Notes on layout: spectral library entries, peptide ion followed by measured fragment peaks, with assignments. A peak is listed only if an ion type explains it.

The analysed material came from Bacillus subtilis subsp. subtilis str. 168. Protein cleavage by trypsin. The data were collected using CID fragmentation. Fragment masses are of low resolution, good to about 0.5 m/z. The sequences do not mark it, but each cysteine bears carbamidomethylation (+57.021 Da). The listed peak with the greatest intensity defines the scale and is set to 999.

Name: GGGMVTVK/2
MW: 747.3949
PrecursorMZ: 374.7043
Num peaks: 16
115.1 73 b2
130.0 80 y1-17
147.0 181 y1
246.1 185 y2
303.1 235 b4
317.7 455 y6(2+)
346.2 266 y7(2+)
347.2 441 y3
402.1 241 b5
446.3 889 y4
447.3 104 y4 13C
503.2 89 b6
584.3 224 b7-18
602.3 207 b7
634.4 999 y6
635.4 190 y6 13C
Certainty: 99%

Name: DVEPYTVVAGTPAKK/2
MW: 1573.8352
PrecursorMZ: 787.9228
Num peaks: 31
344.1 53 b3
443.3 124 y4
444.3 40 y4 13C
583.4 29 y6-18
601.4 172 y6
602.4 37 y6 13C
607.5 125 y12-18(2+)
616.6 999 y12(2+)
654.4 22 y7-18
672.5 359 y7
673.4 85 y7 13C
681.1 216 y13(2+)
705.3 34 b6
730.6 160 y14(2+)
771.4 388 y8
772.5 106 y8 13C
778.8 259 parent-18(2+)
804.5 32 b7
870.6 99 y9
871.6 51 y9 13C
885.5 28 b8-18
903.6 42 b8
904.4 28 b8 13C
971.6 109 y10
972.8 63 y10 13C
974.6 35 b9
1132.6 39 b11
1133.6 29 b11 13C
1134.7 42 y11
1231.8 234 y12
1232.8 149 y12 13C
Certainty: 99%

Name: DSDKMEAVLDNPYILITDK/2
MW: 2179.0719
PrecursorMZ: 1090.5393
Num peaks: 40
363.2 91 y3
476.3 77 y4
559.4 123 b5-18
577.4 100 b5
589.5 181 y5
706.4 116 b6
707.4 59 b6 13C
777.4 160 b7
858.4 111 b8-18
876.4 367 b8
877.5 126 b8 13C
932.4 142 y16(2+)
962.6 340 y8
963.5 105 y8 13C
971.5 71 b9-18
989.6 296 b9
990.6 159 b9 13C
1033.3 345 y18(2+)
1058.7 66 y9-18
1076.7 593 y9
1077.8 287 y9 13C
1104.7 126 b10
1191.8 566 y10
1192.8 305 y10 13C
1218.6 75 b11
1286.7 78 y11-18
1304.8 999 y11
1305.8 642 y11 13C
1403.9 315 y12
1405.0 191 y12 13C
1475.0 266 y13
1476.0 210 y13 13C
1592.0 178 b14
1593.0 111 b14 13C
1604.1 176 y14
1605.0 154 y14 13C
1704.8 65 b15
1706.0 75 b15 13C
1818.1 133 b16
1819.1 105 b16 13C
Certainty: 99%

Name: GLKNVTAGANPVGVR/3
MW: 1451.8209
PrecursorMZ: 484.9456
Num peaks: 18
264.1 373 y5(2+)
331.2 171 y3
385.3 148 y8(2+) or a4
406.7 150 b9(2+)
413.3 213 b4
420.9 94 y9(2+)
430.3 85 y4
463.8 668 b10(2+)
466.3 560 y14(3+)
471.2 141 y10(2+)
527.3 999 y5
528.4 125 y5 13C
561.9 104 b12(2+)
613.5 133 b6
641.5 340 y6
684.5 123 b7
741.6 134 b8
812.4 127 b9
Certainty: 99%